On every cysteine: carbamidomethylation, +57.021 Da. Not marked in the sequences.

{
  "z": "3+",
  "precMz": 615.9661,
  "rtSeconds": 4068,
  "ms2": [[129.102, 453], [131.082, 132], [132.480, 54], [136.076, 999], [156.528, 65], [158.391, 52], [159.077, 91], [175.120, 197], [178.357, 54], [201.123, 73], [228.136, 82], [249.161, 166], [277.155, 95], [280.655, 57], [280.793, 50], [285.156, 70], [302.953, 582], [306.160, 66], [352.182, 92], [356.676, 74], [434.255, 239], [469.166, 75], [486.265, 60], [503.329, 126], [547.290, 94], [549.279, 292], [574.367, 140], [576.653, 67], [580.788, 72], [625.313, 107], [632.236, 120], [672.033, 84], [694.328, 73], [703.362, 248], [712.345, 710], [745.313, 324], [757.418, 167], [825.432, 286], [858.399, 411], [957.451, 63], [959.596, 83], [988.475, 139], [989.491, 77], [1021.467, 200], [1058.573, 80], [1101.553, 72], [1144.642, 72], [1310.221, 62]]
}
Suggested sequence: DDTHYLLYIYDKMR
Conf.: 99%
Mods: none; Formula: C84H124N20O25S; Monoisotopic mass: 1844.8767 Da; Precursor error: -0.1 ppm; Explained intensity: 56%; Cleavages seen: 10 of 13; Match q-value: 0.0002; From protein: Exosome complex component 10 (EXOSC10, Q01780); Protein positions: 439-452; Taxon: Homo sapiens; Observed mass: 1844.876 Da; Order taken from the database: D1-H4
Peak labels:
- 136.076: imm(Y)
- 712.345: y5
- 858.399: b7
- 745.313: b6
- 549.279: y4
- 825.432: y6
- 434.255: y3
- 1021.467: b8
- 175.120: y1
- 249.161: YL-CO internal
- 988.475: y7
- 632.236: b5
- 277.155: YL internal
- 469.166: b4
- 356.676: y5 2+
- 694.328: y5-H2O
- 306.160: y2

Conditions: The sample was taken from Homo sapiens. The sample: strain: HEK293; material: cells; extract: FLAG immunoprecipitation. Cleaved with trypsin. Instrument: Q Exactive HF; fragmentation: HCD.